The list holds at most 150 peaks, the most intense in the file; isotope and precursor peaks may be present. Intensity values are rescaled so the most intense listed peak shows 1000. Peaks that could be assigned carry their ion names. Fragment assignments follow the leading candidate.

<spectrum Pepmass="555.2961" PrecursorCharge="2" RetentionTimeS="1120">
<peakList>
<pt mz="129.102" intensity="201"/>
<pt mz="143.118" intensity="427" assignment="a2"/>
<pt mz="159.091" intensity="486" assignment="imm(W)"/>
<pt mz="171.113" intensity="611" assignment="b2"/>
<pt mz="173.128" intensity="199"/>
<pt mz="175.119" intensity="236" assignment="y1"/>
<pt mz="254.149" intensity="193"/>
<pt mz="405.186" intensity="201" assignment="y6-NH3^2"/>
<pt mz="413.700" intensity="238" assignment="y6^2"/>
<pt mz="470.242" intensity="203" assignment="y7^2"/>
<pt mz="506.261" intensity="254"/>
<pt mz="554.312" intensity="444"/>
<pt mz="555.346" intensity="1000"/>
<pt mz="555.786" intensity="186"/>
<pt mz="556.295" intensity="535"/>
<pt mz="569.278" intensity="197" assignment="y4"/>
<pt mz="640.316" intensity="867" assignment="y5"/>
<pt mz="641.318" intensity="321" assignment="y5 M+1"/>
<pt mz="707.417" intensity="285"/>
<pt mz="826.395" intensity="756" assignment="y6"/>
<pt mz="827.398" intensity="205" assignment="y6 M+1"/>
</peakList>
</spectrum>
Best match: VALWAEQHR
Confidence in the match: 99%
PTMs: none
Monoisotopic mass: 1108.5778 Da
Share of listed intensity explained: 59%
Residues whose order the peaks leave open: V1-A2, E6-H8

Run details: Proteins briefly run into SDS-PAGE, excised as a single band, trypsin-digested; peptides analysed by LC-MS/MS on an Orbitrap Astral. Sample details: material: biological traces on historical clothing; extract: SDS-PAGE single band, trypsin digest. Cleaved with trypsin. Which instrument? Orbitrap Astral.